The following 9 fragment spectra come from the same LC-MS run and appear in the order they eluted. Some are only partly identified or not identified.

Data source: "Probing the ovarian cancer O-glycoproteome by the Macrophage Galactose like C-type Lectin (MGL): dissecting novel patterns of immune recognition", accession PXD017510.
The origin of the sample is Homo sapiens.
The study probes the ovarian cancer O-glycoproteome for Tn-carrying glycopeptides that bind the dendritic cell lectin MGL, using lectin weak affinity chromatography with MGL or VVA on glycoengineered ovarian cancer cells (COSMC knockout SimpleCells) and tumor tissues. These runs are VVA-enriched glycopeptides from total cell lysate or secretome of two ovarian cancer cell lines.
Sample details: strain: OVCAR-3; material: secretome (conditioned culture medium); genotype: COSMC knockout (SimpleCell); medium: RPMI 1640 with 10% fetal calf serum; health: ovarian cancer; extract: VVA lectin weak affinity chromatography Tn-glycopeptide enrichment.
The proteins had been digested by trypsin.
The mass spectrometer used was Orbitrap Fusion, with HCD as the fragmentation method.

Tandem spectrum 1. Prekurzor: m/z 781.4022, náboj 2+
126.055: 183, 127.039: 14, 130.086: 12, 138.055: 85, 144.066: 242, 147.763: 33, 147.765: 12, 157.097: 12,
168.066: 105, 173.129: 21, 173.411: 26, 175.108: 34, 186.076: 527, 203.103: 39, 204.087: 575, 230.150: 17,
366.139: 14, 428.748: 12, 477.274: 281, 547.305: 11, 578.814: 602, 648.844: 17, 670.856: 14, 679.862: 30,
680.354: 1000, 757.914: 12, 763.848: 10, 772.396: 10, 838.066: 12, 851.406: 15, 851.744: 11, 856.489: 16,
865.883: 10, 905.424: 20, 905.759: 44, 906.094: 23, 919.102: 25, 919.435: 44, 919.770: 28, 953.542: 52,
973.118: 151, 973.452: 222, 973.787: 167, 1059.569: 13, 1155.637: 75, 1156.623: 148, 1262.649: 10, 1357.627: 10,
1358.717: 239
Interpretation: no peptide assigned

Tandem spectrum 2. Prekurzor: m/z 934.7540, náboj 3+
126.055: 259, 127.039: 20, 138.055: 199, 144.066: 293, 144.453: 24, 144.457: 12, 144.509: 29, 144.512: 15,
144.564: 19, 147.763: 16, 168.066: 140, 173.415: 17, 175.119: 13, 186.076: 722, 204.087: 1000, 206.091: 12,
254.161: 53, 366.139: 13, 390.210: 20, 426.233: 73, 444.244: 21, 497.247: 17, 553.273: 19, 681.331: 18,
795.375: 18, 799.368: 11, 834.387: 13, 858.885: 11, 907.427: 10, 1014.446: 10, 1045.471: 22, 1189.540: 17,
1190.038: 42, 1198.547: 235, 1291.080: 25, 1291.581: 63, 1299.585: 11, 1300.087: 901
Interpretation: RPGGEPSPEGT[+203.0794]T[+203.0794]GQSYNQYSQR
Confidence: 30%
Lower-ranked matches: none found
Identified fragments: 175.119 y1 | 254.161 b2 | 390.210 y3 | 497.247 b5 | 553.273 y4 | 681.331 b7 | 795.375 y6 | 907.427 b9 | 1045.471 y8

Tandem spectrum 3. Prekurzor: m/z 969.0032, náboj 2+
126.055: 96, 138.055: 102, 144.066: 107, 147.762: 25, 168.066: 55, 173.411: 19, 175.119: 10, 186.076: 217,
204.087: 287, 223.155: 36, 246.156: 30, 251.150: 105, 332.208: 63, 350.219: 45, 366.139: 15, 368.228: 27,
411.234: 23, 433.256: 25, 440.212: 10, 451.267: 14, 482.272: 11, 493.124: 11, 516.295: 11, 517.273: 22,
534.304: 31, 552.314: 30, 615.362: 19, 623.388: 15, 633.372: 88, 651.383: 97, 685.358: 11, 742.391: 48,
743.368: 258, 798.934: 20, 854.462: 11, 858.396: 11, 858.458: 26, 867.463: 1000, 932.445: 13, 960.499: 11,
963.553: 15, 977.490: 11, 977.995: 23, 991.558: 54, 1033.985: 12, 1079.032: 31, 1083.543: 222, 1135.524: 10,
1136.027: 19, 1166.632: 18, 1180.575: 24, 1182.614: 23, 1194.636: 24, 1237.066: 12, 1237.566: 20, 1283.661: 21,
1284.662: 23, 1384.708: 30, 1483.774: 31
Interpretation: unidentified

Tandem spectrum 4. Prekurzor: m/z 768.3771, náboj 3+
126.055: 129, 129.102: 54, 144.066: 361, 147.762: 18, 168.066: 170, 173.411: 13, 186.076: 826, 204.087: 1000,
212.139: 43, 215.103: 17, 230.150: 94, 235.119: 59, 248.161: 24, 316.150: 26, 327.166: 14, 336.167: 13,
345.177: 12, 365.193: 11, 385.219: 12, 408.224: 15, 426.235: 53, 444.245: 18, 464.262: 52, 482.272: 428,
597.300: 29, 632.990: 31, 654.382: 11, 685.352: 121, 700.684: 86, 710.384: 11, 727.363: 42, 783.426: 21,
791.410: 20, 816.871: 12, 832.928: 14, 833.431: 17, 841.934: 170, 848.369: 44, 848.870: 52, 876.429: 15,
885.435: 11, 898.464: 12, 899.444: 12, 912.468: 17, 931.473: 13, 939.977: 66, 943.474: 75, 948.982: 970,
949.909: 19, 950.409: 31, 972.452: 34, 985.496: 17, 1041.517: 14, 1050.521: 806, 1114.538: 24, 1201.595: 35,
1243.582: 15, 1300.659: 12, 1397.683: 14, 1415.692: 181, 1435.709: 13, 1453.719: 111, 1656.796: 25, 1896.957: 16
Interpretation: VDTKPLEESS[+203.0794]T[+203.0794]LDPHTK
Confidence: 15%
Lower-ranked matches: VDTKPLEES[+203.0794]ST[+203.0794]LDPHTK, probability 15%; VDTKPLEES[+203.0794]S[+203.0794]TLDPHTK, probability 10%
Localization is not certain.
Identified fragments for the leading candidate: 129.102 y1-H2O | 215.103 b2 | 230.150 y2-H2O | 248.161 y2 | 316.150 b3 | 385.219 y3 | 426.235 b4-H2O | 444.245 b4 | 464.262 y4-H2O | 482.272 y4 | 597.300 y5 | 654.382 b6 | 710.384 y6 | 783.426 b7 | 912.468 b8

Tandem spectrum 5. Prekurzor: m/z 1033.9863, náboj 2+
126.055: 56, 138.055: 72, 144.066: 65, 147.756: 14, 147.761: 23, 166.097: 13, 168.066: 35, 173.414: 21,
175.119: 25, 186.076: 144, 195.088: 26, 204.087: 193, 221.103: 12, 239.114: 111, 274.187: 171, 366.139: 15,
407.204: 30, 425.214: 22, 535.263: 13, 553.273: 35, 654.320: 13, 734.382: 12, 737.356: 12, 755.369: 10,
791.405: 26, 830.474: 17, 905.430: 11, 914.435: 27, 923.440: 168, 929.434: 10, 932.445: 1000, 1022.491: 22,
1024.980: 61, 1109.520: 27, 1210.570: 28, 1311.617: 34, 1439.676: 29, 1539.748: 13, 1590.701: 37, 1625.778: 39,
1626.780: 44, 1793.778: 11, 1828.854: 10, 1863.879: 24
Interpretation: HTSVQTTS[+203.0794]SGSGPFTDVR
Confidence: 40%
Lower-ranked matches: HTSVQTTSSGS[+203.0794]GPFTDVR, probability 30%; HTSVQT[+203.0794]TSSGSGPFTDVR, probability 10%; HTSVQTT[+203.0794]SSGSGPFTDVR, probability 5%
Localization is not certain.
Protein: Fibronectin (FN1, P02751)
Identified fragments for the leading candidate: 175.119 y1 | 221.103 b2-H2O | 239.114 b2 | 274.187 y2 | 407.204 b4-H2O | 425.214 b4 | 535.263 b5-H2O | 553.273 b5 | 654.320 b6 | 734.382 y6 | 737.356 b7-H2O | 755.369 b7 | 791.405 y7 | 1022.491 y10 | 1024.980 parent-H2O++ | 1793.778 b16 | 1828.854 y16

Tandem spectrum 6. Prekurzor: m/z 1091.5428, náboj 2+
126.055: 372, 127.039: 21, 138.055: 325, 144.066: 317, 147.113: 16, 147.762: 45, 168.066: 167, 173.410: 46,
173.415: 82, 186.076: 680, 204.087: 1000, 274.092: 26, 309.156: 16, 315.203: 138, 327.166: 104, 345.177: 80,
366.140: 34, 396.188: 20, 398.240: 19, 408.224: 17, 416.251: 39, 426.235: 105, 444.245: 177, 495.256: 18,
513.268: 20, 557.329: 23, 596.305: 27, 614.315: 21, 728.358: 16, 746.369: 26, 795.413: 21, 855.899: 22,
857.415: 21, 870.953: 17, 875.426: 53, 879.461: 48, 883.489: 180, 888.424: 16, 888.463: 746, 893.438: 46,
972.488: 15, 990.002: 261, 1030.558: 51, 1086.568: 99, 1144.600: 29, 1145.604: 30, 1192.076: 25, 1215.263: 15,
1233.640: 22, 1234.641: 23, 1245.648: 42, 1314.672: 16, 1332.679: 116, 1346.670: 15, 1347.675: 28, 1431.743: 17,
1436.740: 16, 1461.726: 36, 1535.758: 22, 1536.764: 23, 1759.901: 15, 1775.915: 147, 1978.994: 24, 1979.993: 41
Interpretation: VS[+203.0794]GT[+203.0794]VSTNFPQTIEPAK
Confidence: 40%
Lower-ranked matches: none found
Identified fragments: 147.113 y1 | 315.203 y3 | 426.235 y4-H2O | 444.245 y4 | 557.329 y5 | 883.489 y8 | 1030.558 y9 | 1144.600 y10 | 1145.604 y10 M+1 | 1245.648 y11 | 1314.672 y12-H2O | 1332.679 y12 | 1431.743 y13

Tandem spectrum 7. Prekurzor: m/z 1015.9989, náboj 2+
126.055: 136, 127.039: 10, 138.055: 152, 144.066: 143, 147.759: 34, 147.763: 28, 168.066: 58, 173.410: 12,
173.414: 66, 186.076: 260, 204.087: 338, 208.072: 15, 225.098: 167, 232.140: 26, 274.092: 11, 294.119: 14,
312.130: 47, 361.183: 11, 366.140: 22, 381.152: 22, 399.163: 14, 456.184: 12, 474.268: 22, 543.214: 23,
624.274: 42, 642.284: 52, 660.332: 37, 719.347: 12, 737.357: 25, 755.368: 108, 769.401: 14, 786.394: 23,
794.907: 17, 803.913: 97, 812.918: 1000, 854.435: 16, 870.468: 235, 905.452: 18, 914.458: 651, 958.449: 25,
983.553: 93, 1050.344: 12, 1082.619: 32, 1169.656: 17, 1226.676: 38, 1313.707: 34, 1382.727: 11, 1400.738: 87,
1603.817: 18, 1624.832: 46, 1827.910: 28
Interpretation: SHSS[+203.0794]GS[+203.0794]VLPLGELEGR
Confidence: 20%
Lower-ranked matches: SHS[+203.0794]S[+203.0794]GSVLPLGELEGR, probability 10%; S[+203.0794]HS[+203.0794]SGSVLPLGELEGR, probability 5%
Localization is not certain.
Identified fragments for the leading candidate: 225.098 b2 | 232.140 y2 | 294.119 b3-H2O | 312.130 b3 | 361.183 y3 | 474.268 y4 | 660.332 y6 | 870.468 y8 | 983.553 y9 | 1082.619 y10

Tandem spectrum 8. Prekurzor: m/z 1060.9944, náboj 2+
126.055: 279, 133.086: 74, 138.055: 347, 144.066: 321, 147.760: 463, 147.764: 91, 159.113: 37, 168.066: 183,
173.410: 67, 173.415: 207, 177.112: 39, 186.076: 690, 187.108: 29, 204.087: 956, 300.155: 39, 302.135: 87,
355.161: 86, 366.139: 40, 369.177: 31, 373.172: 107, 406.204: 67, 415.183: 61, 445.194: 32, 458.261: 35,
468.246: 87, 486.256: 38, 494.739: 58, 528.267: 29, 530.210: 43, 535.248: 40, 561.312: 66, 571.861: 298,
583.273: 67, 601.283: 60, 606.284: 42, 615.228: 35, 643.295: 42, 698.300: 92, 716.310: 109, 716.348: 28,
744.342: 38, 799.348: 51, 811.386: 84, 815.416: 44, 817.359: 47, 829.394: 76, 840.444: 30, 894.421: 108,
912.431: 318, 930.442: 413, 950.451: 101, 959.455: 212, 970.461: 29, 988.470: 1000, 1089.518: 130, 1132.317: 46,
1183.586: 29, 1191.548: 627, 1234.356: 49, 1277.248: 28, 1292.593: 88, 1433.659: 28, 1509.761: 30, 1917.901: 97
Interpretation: SVDALDDLTPPST[+203.0794]AESGSR
Confidence: 50%
Lower-ranked matches: SVDALDDLTPPS[+203.0794]TAESGSR, probability 35%
Localization is not certain.
Protein: Lipolysis-stimulated lipoprotein receptor (LSR, Q86X29)
Identified fragments for the leading candidate: 159.113 a2 | 187.108 b2 | 300.155 int(DAL) | 302.135 b3 | 355.161 b4-H2O | 373.172 b4 | 406.204 y4 | 415.183 int(DALD) | 445.194 int(DDLT) | 458.261 a5 | 468.246 b5-H2O | 486.256 b5 | 535.248 y5 | 583.273 b6-H2O | 601.283 b6 | 606.284 y6 | 698.300 b7-H2O | 716.310 b7 | 811.386 b8-H2O | 829.394 b8 | 912.431 b9-H2O | 930.442 b9 | 1191.548 y10 | 1292.593 y11

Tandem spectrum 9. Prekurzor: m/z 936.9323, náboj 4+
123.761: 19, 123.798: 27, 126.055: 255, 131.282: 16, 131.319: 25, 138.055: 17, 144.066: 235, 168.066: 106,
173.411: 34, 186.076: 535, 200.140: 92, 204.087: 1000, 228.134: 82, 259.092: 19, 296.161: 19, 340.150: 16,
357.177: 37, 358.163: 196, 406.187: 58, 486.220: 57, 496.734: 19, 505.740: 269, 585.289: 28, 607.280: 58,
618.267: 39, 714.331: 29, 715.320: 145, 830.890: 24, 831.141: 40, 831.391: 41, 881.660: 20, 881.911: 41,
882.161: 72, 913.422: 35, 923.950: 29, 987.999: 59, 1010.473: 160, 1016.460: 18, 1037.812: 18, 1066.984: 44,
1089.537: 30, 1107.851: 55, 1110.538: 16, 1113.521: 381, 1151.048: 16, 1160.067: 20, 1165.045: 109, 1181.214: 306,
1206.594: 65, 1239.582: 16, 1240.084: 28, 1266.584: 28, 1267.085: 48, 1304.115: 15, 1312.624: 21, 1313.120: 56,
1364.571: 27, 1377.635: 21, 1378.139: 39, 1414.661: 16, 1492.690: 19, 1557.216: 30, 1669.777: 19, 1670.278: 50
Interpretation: NLEEVEFC[+57.0215]VEDKPGT[+203.0794]HFT[+203.0794]PVPPTPPDAC[+57.0215]R
Confidence: 90%
Lower-ranked matches: none found
Matched intensity: 28%; Protein: Agrin (AGRN, O00468); Order taken from the database: N1-L2, F7-V9, E10-D11, K12-T18, P19-V20, P22-T23, P25-D26, A27-R29
Identified fragments: 200.140 a2 | 228.134 b2 | 296.161 int(PPT) | 340.150 b3-NH3 | 357.177 b3 | 358.163 y6++ | 406.187 y3 | 486.220 b4 | 496.734 y9-H2O++ | 505.740 y9++ | 585.289 b5 | 618.267 y5 | 714.331 b6 | 715.320 y6 | 913.422 y8 | 1010.473 y9 | 1206.594 y11 | 1239.582 y19-H2O++ | 1240.084 y19-NH3++ | 1304.115 y20-H2O++ | 1313.120 y20++ | 1364.571 b11 | 1670.278 b26++